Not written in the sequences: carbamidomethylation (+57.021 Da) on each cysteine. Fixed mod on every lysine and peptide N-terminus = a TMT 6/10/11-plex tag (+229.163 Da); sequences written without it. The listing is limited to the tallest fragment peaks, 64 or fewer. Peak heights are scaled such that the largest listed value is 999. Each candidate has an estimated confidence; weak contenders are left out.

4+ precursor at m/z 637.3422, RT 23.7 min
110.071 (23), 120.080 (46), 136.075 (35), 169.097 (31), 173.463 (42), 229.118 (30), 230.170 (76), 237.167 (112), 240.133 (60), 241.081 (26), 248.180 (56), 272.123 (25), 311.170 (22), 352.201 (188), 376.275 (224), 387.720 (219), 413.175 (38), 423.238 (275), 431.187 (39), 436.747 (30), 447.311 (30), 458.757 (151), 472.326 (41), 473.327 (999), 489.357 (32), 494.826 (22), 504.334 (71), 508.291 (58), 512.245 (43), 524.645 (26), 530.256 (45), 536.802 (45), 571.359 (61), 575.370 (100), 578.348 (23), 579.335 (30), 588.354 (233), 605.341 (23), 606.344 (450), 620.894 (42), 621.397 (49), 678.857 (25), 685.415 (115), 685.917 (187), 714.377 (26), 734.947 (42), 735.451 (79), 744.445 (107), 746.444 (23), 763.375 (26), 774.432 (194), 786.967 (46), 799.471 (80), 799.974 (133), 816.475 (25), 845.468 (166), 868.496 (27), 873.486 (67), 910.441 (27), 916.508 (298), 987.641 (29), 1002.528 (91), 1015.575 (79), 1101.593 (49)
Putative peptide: GTAFPAAAVGSGSAAVEEGVDPK (prob. 99%)
Modifications: only the fixed ones
Precursor mass error: -1.3 ppm
Share of listed intensity explained: 55%
Cleavages seen: 12 of 22
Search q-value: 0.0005
From protein: Probable electron transfer flavoprotein subunit alpha (CTHT_0034170, G0S648)
Location: 187-209
Precursor neutral mass: 2545.340 Da
Peak identities:
- 473.327: y2
- 606.344: b4
- 916.508: b8
- 588.354: y3
- 376.275: y1
- 774.432: b6
- 845.468: b7
- 237.167: y2 2+
- 744.445: y5
- 1002.528: y7
- 1015.575: b9
- 230.170: whole tag
- 873.486: y6
- 240.133: int. PAA
- 1101.593: y8
- 120.080: Imm-F
- 169.097: int. PA
- 229.118: int. VE
- 272.123: int. GVD
- 578.348: a4
- 311.170: int. PAAA

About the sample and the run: Source species: Thermochaetoides thermophila. The sample: strain: CGMCC 3.17990; material: mycelium; medium: CCM medium; time: 3 days growth; temperature: 30, 50 and 55 °C mixed in one TMT set; fraction: 11. Enzyme used for proteolysis: trypsin. Run on Q Exactive Plus, fragmented with HCD.